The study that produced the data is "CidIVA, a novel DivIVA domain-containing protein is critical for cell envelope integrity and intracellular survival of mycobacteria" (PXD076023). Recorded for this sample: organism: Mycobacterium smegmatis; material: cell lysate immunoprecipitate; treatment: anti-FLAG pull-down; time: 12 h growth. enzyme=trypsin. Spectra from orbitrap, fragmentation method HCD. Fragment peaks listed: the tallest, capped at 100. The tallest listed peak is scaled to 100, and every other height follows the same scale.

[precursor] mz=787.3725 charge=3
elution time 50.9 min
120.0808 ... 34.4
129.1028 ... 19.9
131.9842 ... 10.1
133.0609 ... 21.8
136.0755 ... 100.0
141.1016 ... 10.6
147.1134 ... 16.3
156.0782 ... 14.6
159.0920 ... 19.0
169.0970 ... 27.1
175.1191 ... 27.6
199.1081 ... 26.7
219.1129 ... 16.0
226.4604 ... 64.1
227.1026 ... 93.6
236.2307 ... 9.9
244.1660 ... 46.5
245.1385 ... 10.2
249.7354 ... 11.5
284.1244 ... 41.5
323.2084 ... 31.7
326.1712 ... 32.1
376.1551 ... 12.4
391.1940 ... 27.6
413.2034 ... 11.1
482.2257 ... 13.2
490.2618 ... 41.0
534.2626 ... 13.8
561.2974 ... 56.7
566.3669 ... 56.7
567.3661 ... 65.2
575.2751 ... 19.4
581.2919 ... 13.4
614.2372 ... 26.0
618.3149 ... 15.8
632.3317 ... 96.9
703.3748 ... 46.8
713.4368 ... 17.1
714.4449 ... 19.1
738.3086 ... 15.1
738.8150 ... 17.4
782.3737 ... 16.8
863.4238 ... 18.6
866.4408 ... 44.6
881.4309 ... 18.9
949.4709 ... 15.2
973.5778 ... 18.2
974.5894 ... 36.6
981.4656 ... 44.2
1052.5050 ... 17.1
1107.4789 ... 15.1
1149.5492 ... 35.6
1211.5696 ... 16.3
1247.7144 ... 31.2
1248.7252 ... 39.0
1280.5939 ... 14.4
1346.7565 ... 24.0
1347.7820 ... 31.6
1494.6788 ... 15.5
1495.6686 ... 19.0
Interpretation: FGIDTTFVGGTDPADYAAAVTDR (99%)
Chemical formula: C104H154N26O37 | Matched intensity: 45% | Bonds covered: 14 of 22 | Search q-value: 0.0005
What each peak is:
* 175.12 = y(1)
* 391.19 = y(3)
* 490.26 = y(4)
* 561.30 = y(5)
* 632.33 = y(6)
* 703.37 = y(7)
* 866.44 = y(8)
* 981.47 = y(9)
* 1052.51 = y(10)
* 1149.55 = y(11)
* 575.28 = y(11)²⁺
* 863.42 = y(17)²⁺
* 534.26 = b(5)
* 782.37 = b(7)
* 881.43 = b(8)
* 1211.57 = b(12)
* 1494.68 = b(15)
* 482.23 = y(9)-H2O²⁺
* 141.10 = internal-PA-CO
* 169.10 = internal-PA
* 284.12 = internal-DPA
* 120.08 = F immonium
* 136.08 = Y immonium